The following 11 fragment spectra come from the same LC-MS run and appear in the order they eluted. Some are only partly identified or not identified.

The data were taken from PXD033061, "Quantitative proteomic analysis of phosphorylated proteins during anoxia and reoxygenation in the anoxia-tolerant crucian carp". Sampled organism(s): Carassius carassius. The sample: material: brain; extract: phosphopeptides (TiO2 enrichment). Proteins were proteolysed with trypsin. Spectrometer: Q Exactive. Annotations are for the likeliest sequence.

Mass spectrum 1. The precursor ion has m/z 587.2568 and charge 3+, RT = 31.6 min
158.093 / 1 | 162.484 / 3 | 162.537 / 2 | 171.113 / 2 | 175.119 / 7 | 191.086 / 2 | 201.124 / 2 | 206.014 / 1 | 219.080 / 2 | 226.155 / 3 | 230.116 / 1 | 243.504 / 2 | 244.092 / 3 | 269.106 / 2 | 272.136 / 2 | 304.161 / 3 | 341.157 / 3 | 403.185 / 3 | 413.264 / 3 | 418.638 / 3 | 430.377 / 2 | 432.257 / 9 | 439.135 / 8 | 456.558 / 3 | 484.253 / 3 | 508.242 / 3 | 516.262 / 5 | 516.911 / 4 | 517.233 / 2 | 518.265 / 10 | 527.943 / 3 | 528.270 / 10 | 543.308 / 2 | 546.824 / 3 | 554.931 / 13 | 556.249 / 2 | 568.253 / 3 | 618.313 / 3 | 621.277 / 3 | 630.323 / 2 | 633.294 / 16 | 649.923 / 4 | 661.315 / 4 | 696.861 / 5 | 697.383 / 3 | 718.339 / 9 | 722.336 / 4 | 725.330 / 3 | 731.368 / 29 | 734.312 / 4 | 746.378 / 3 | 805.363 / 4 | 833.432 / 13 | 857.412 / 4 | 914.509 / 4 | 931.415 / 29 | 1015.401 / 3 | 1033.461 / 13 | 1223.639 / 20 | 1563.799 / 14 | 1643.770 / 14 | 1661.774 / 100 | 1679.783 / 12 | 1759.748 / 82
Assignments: y1 +R (175.119), y4 +SGL (432.257), y7 +PSD (731.368), y10(2+) +RGS[Phospho] (556.249), y12(2+) +PL (661.315), b2 +DR (272.136), b3 +S[Phospho] (439.135), b6 +PLR (805.363), b6(2+) (403.185), y1-NH3 (158.093), y9-H3PO4 (857.412), y12-H3PO4 (1223.639), b3-H3PO4 (341.157), b8-H3PO4 (931.415), precursor (1759.748)
Assignment: DRS[Phospho]PLRGS[Phospho]PSDSGLR - very high
Matched intensity: 39%

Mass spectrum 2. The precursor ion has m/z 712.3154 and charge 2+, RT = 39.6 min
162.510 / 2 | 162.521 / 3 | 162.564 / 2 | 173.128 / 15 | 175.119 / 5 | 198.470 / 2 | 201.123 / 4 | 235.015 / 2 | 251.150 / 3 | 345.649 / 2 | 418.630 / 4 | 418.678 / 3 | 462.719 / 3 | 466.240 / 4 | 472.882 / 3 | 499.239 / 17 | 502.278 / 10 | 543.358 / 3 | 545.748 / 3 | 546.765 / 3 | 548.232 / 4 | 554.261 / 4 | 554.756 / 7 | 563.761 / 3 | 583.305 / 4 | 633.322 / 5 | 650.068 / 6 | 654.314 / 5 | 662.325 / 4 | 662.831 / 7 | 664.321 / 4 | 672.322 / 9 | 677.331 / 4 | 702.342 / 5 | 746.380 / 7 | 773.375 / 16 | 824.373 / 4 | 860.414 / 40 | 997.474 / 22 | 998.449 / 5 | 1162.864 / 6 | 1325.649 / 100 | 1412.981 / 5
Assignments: y1 +R (175.119), y4 +PVM (502.278), y5 +M (633.322), y9(2+) (548.232), b2 +SI (201.123), b4 +QH (466.240), y6-H3PO4 (702.342), y7-H3PO4 (773.375), y8-H3PO4 (860.414), y9-H3PO4 (997.474), y9-H3PO4(2+) (499.239), b8-H3PO4 (824.373), a2 (173.128)
Assignment: SIQHSAS[Phospho]MPVMR - very high
Matched intensity: 41%; Protein: Tumor protein D52-like (LOC113120185, A0A6P6RKG2)

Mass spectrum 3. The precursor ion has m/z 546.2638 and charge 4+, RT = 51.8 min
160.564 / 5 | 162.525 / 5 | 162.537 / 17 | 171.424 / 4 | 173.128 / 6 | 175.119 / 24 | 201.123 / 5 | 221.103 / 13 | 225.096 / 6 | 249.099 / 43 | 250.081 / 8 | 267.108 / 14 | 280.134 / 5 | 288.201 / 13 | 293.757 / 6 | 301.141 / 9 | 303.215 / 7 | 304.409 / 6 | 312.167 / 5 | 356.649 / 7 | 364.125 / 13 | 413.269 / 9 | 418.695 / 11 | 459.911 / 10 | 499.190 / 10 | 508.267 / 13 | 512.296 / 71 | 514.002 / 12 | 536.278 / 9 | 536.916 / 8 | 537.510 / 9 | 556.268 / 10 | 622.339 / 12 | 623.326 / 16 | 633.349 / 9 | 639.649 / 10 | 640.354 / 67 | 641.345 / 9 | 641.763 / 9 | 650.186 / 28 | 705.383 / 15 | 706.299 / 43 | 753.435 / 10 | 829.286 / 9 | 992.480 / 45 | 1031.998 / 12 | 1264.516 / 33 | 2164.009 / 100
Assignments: y1 +R (175.119), y2 +I (288.201), y4 +SH (512.296), y5 +Q (640.354), y6 +I (753.435), y8(2+) +DF (508.267), y10(2+) +HL (633.349), y16(4+) (514.002), b2 +EH (267.108), b10(2+) (641.763), y5-H2O (622.339), y5-NH3 (623.326), y5-NH3(2+) (312.167), b2-H2O (249.099), b3-H2O (364.125), b10-H2O (1264.516), b11-H2O(2+) (706.299), SH internal (225.096)
Assignment: EHDYKDEHLDFIQSHIR - very high
Matched intensity: 50%

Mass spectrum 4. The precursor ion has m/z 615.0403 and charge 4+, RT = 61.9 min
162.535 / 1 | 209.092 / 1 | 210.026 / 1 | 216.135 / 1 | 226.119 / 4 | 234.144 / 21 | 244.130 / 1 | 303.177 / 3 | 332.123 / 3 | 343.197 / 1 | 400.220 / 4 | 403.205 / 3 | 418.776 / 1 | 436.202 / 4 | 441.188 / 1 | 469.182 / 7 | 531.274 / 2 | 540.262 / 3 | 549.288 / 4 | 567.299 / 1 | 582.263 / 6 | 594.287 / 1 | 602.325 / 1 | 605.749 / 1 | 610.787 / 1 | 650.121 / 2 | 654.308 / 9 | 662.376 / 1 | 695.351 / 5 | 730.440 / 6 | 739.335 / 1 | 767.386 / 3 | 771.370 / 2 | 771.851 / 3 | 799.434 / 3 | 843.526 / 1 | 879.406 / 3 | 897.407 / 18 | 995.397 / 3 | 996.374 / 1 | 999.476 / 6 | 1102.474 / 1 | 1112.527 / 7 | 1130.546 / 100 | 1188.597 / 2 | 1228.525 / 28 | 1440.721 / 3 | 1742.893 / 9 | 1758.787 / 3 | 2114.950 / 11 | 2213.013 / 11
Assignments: y3 +NNR (403.205), y4 +H (540.262), y5 +N (654.308), y6 +L (767.386), y8 +TM (999.476), y14(2+) (879.406), y17 +DLE (2114.950), b2 +DK (244.130), b3 +V (343.197), b2-H2O (226.119), b13-NH3(2+) (771.851), a2 (216.135), precursor-NH3(4+) (610.787)
Assignment: DKVDLEHQC[Carbamidomethyl]GYITMLNHNNR - high
Matched intensity: 15%

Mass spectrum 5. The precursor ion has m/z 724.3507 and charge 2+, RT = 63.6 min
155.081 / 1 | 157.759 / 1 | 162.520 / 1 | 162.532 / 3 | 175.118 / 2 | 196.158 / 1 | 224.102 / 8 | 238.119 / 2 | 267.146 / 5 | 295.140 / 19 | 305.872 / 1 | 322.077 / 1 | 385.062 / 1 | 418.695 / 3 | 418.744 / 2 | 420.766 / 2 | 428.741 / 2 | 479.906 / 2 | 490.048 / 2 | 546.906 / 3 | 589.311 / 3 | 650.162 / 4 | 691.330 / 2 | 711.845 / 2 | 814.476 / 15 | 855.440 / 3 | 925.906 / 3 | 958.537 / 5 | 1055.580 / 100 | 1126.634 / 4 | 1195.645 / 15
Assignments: y1 +R (175.118), y8 (814.476), y10 +GS (958.537), y11 +P (1055.580), b2 +GP (155.081), b3 +S[Phospho] (322.077), y13-H3PO4 (1195.645), b3-H3PO4 (224.102), b4-H3PO4 (295.140)
Assignment: GPS[Phospho]APGSPATSIVAR - high
Matched intensity: 76%

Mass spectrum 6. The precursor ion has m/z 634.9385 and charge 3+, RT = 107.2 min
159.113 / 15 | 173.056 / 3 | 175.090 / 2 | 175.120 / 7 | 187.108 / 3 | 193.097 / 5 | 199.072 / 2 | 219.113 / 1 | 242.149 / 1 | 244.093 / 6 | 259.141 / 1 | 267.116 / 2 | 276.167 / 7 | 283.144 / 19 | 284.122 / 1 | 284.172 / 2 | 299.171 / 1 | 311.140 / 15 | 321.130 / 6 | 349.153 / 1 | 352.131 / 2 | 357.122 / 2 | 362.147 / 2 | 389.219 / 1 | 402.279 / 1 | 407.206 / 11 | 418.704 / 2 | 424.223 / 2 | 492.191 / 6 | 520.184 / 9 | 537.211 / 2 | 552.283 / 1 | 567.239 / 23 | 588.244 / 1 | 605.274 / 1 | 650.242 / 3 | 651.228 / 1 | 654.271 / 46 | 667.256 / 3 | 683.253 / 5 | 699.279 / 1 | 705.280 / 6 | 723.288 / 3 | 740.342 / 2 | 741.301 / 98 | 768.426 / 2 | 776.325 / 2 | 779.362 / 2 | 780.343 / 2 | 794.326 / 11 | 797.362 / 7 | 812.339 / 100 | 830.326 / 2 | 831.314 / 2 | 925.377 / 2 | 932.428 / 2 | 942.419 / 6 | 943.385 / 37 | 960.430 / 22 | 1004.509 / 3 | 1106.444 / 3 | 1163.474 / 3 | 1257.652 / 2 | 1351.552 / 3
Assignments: y1 +R (175.120), y2 +T (276.167), y3 +M (407.206), y4 +C[Carbamidomethyl] (567.239), y4(2+) (284.122), y5 +S (654.271), y6 +S (741.301), y7 +A (812.339), y8 +M (943.385), y9 +Y (1106.444), y10 +G (1163.474), b2 +YF (311.140), b3 +I (424.223), b4 +Q (552.283), b6 +GM (740.342), b7 +G (797.362), b8 +Y (960.430), y2-NH3 (259.141), y6-H2O (723.288), y6-H2O(2+) (362.147), y7-H2O (794.326), y8-H2O (925.377), y12-H2O(2+) (667.256), b7-H2O (779.362), b7-NH3 (780.343), b8-H2O (942.419), a2 (283.144), IQ internal (242.149), IQG internal (299.171), MGY internal (352.131), FIQ internal (389.219)
Assignment: YFIQGMGYMASSC[Carbamidomethyl]MTR - very high
Matched intensity: 81%

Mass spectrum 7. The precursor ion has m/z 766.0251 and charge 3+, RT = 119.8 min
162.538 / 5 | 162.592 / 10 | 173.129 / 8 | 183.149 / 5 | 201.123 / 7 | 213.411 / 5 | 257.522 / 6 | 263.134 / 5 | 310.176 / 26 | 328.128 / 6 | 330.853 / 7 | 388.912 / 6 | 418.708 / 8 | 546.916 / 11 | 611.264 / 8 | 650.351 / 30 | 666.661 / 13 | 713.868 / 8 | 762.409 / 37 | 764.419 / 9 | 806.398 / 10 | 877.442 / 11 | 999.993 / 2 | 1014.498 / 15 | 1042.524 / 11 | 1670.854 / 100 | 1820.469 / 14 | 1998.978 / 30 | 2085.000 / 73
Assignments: y2 +YK (310.176), y7 (762.409), y8 +D (877.442), y9 +H (1014.498), y13(2+) (713.868), y15 +PF (1670.854), b2 +IS (201.123), y20-H3PO4 (2085.000), a2 (173.129)
Assignment: ISS[Phospho]GSNPFLDIAHDPNAAVYK - low; else ISSGS[Phospho]NPFLDIAHDPNAAVYK - very low; else IS[Phospho]SGSNPFLDIAHDPNAAVYK - very low
Same sequence; the site is what is uncertain.
Protein: PH and SEC7 domain-containing protein 2 (psd3l, A0A6P6Q5W6)

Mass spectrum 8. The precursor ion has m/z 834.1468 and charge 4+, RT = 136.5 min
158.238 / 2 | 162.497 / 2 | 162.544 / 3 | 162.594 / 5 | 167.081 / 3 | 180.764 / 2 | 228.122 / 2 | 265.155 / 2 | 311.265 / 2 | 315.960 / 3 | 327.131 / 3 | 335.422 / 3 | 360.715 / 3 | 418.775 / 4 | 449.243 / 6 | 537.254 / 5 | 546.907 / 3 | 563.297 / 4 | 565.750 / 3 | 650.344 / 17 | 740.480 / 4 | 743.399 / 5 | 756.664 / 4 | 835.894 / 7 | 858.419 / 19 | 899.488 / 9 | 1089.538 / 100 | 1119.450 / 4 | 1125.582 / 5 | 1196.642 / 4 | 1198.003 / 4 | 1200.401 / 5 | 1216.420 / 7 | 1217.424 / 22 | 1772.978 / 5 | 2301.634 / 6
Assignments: y5 (537.254), y6 +I (650.344), y10 (1089.538), b7 (743.399), b8 +D (858.419), b11 +PLG (1125.582), b11(2+) (563.297), b16(2+) (835.894), PND internal (327.131)
Assignment: GHHVAQLDPLGIMDADLDSC[Carbamidomethyl]VPNDIITSSDK - low

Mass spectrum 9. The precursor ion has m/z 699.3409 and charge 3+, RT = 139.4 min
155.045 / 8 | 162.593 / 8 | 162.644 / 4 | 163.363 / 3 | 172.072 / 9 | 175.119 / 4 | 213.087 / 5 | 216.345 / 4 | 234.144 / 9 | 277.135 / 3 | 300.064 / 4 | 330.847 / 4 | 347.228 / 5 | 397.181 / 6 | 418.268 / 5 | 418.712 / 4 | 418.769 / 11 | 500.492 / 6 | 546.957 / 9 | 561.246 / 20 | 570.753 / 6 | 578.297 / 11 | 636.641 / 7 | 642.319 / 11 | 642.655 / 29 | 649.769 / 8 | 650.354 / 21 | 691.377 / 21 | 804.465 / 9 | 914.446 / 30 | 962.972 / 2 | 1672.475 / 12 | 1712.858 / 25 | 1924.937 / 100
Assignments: y2 +SK (234.144), y3 +L (347.228), y4 +A (418.268), y5 +C[Carbamidomethyl] (578.297), y6 +L (691.377), y7 +L (804.465), y16 (1712.858), y17(2+) +D (914.446), y18 +P (1924.937), y18(2+) (962.972), y18(3+) (642.319), b2 +GN (172.072), b2-NH3 (155.045), PD internal (213.087)
Assignment: GNPDGGLSHEAEQLLC[Carbamidomethyl]ALSK - high
Matched intensity: 59%

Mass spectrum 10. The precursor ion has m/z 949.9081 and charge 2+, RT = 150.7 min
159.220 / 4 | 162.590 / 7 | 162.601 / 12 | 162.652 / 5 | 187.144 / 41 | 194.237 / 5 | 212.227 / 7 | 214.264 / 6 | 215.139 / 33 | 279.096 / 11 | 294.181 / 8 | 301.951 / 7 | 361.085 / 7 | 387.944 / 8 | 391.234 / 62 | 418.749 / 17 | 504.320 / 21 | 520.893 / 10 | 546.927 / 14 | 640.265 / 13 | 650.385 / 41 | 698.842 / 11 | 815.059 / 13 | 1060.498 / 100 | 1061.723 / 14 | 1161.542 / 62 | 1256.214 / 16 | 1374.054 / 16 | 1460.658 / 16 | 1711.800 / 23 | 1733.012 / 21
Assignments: y2 +FK (294.181), y3 +P (391.234), y4 +L (504.320), b2 +TL (215.139), y10-H3PO4 (1060.498), y11-H3PO4 (1161.542), a2 (187.144), YD internal (279.096)
Assignment: TLYDFTGS[Phospho]DAEDLPFK - high
Matched intensity: 54%

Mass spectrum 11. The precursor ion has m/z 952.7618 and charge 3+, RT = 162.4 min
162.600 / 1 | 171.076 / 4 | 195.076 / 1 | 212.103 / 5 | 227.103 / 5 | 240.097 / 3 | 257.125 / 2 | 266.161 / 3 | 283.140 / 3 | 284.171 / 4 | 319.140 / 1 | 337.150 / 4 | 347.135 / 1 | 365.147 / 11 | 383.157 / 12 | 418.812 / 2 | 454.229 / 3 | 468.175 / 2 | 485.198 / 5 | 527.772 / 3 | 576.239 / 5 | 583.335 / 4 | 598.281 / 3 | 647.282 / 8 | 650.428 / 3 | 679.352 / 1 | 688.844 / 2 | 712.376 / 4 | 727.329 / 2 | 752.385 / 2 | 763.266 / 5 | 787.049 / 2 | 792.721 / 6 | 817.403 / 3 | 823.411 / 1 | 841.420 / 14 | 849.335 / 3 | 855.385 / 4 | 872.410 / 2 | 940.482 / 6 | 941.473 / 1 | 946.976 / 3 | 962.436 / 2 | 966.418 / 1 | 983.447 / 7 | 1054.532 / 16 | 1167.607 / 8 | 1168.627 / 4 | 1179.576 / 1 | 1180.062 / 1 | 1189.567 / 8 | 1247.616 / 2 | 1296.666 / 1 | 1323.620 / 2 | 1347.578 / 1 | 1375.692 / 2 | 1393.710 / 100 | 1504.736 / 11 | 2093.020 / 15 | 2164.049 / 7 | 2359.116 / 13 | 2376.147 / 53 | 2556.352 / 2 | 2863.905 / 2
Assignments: y2 +HK (284.171), y4 +WL (583.335), y5 +E (712.376), y6 +E (841.420), y7 +V (940.482), y8 +N (1054.532), y8(2+) (527.772), y9 +I (1167.607), y10 +E (1296.666), y11 +P (1393.710), y20 (2376.147), b7 (763.266), y2-H2O (266.161), y6-H2O (823.411), y11-H2O (1375.692), y11-NH3(2+) (688.844), y12-NH3 (1504.736), y12-H2O(2+) (752.385), y20-NH3 (2359.116), y20-H2O(2+) (1179.576), y20-NH3(2+) (1180.062), b2-H3PO4 (195.076), b4-H3PO4 (383.157), PN internal (212.103), PE internal (227.103), QQ internal (257.125), PNA internal (283.140), PEIN internal (454.229), PNASD internal (485.198), PNASDL internal (598.281)
Assignment: [Gln->pyro-Glu]-QT[Phospho]STPNASDLEQQPEINVEEWLHK - low; else [Gln->pyro-Glu]-QTST[Phospho]PNASDLEQQPEINVEEWLHK - very low; else [Gln->pyro-Glu]-QTS[Phospho]TPNASDLEQQPEINVEEWLHK - very low
Same sequence; the site is what is uncertain.
Protein: Phosphorylase b kinase regulatory subunit (phkb, A0A6P6KGH3)